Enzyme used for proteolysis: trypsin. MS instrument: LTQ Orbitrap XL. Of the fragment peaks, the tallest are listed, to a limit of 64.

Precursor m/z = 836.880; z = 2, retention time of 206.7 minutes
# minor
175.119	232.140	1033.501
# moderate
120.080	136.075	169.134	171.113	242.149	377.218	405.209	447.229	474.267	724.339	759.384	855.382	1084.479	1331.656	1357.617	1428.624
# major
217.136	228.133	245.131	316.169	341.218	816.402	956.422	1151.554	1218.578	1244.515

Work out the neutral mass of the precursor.
Applying (m/z − 1.00728) × 2 yields 1671.745 Da.

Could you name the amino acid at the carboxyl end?
Arginine (R)

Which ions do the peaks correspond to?
y1 175.12 | y5 724.34 | y6 855.38 | y7 956.42 | y8 1084.48 | y9 1244.52 | y10 1357.62 | y11 1428.62 | b2 245.13 | b3 316.17 | a2 217.14 | Imm-Y 136.08

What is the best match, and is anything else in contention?
IMALC(cam)QTMAEYWR
Probability correct: 90%